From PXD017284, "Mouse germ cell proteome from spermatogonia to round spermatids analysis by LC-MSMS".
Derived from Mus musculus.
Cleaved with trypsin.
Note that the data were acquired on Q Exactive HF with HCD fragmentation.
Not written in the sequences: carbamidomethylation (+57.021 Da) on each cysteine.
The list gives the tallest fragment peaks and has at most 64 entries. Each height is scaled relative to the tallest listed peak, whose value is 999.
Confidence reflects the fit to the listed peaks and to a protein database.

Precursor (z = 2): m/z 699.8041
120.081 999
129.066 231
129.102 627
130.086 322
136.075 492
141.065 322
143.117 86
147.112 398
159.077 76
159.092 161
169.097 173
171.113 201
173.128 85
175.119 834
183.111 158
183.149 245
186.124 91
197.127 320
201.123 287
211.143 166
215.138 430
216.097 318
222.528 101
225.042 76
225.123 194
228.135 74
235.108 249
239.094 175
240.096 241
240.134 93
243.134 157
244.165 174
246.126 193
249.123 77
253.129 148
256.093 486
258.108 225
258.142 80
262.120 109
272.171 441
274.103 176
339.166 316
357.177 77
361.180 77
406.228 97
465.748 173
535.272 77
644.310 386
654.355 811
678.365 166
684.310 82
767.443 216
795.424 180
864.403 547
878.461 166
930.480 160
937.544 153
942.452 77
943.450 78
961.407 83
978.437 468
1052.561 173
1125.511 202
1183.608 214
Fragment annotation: 120.081 is immonium F, 136.075 is immonium Y, 141.065 is b2-H2O, 159.077 is b2, 159.092 is immonium W, 175.119 is y1, 256.093 is b3-H2O, 274.103 is b3, 361.180 is y3, 644.310 is y5, 684.310 is y6-NH3, 864.403 is y7, 961.407 is y8-NH3, 978.437 is y8, 1125.511 is y9
Ranked matches:
1) GTDFNYGPWADR	high, 99%
Modified residues: none
Mass error: -4.6 ppm
Share of listed intensity explained: 35%
Bonds covered: 7 of 11
Protein match: Bridge-like lipid transfer protein family member 1 (Bltp1, A2AAE1)
Residues: 338-349
Looks chimeric with: ELNVM[Oxidation]FIETSAK/2 at m/z 699.35, with 147.112 is y1, 243.134 is b2, 357.177 is b3, 406.228 is y4, 535.272 is y5, 795.424 is y7